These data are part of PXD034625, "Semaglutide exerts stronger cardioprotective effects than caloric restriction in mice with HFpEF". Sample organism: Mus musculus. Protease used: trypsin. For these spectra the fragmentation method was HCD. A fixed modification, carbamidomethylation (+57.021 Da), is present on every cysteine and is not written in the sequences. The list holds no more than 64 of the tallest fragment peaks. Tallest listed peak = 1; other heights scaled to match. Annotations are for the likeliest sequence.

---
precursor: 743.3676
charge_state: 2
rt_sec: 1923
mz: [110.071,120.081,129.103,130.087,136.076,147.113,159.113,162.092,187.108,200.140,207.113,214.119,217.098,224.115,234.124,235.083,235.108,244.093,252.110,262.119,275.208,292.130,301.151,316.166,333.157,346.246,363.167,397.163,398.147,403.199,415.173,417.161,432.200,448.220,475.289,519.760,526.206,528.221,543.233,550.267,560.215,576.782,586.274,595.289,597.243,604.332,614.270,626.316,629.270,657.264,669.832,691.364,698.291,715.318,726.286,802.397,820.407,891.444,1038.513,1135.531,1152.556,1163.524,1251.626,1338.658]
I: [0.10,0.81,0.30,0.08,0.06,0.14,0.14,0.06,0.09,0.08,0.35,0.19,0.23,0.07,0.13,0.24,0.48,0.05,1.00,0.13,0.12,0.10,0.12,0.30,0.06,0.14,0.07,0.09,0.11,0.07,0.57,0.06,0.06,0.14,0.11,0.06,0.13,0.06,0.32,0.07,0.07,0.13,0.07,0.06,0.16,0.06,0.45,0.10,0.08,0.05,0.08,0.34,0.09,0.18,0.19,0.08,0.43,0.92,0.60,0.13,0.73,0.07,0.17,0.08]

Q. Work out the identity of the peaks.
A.
ion	m/z
y1	147.113
y2	275.208
y3	346.246
y4	475.289
y5	604.332
y6	691.364
y7	820.407
y8	891.444
y9	1038.513
y9++	519.760
y10	1152.556
y10++	576.782
y11	1251.626
y11++	626.316
y12	1338.658
y12++	669.832
b2	235.108
b4	448.220
b5	595.289
y1-H2O	129.103
y1-NH3	130.087
y7-H2O	802.397
y10-NH3	1135.531
b2-H2O	217.098
b3-H2O	316.166
a2	207.113
int SV-CO	159.113
int SV	187.108
int AK	200.140
int VN	214.119
int NF-CO	234.124
int NF	262.119
int SVN	301.151
int NFA	333.157
int AESE	417.161
immonium F	120.081

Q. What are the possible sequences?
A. FSVNFAESEEAKK
Certainty: 0.99

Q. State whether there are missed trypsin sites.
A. Yes: after K12 (1 in all).